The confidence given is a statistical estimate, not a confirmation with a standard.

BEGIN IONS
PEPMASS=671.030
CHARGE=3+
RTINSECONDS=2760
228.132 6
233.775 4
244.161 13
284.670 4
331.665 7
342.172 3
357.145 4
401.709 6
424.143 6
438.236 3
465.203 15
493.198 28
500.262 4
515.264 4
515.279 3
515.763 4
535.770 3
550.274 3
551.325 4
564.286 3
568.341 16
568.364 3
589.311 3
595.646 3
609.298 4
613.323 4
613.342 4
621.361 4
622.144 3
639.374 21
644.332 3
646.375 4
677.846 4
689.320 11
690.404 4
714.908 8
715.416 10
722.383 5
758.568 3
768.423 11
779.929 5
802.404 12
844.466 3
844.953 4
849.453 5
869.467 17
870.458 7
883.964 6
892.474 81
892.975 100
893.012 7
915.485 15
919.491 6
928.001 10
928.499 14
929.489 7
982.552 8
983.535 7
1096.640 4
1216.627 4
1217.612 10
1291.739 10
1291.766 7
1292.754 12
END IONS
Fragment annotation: 244.161 is y2, 568.341 is y5, 284.670 is y5++, 639.374 is y6, 768.423 is y7, 869.467 is y8, 982.552 is y9, 1291.766 is y12, 646.375 is y12++, 714.908 is y13++, 892.474 is y16++, 928.001 is y17++, 228.132 is b2, 515.279 is b9++, 722.383 is b13++, 551.325 is y5-NH3, 883.964 is y16-NH3++, 919.491 is y17-NH3++, 613.342 is b11-H2O++, 677.846 is b12-H2O++, 493.198 is internal PEEH, 689.320 is internal PEEHPV, 715.416 is y13++ M+1, 892.975 is y16++ M+1, 928.499 is y17++ M+1
Proposed sequence: [+57.0215]-VAPEEHPVLLTEAPLNPK
Estimated confidence: very likely
Mods: carbamidomethylation on the N-terminus
Molecular formula: C91H147N23O28
Theoretical neutral mass: 2010.0786 Da
Bonds covered: 10 of 17
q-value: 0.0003

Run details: Source organism: Homo sapiens. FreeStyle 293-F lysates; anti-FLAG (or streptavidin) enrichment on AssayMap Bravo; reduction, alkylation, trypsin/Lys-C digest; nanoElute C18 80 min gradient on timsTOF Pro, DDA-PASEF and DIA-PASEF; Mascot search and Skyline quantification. Sample details: strain: FreeStyle 293-F; material: cells; treatment: vehicle (DMSO); time: 10 min. Enzyme: trypsin.